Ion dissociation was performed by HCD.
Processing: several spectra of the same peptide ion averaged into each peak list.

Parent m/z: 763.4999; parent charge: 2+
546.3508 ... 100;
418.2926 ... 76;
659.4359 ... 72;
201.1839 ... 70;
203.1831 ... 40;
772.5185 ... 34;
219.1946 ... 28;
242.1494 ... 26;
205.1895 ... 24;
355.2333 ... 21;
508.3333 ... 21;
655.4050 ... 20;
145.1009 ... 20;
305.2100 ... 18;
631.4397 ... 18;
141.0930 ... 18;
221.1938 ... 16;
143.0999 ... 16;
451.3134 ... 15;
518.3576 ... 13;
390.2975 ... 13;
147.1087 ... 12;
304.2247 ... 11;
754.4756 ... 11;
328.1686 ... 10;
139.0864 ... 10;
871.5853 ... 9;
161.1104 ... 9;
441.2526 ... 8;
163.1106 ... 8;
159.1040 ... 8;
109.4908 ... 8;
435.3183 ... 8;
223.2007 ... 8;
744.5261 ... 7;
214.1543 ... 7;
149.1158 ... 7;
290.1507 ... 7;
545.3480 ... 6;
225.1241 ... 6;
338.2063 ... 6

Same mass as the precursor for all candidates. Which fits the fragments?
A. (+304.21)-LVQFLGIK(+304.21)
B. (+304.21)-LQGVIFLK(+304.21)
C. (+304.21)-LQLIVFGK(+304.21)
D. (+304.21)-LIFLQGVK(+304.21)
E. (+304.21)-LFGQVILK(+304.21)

Candidate C. In terms of matched b and y ions, the counts are 2 for A, 3 for B, 9 for C, 2 for D and 2 for E.

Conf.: 99%
Explained peaks: b2 546.3508, b1 418.2926, b3 659.4359, b4 772.5185, int. QL 242.1494, int. QLI 355.2333, y2 508.3333, y3 655.4050, cleaved tag 305.2100, a3 631.4397, y1 451.3134, a2 518.3576, a1 390.2975, y4 754.4756, b5 871.5853, a4 744.5261, int. QL-CO 214.1543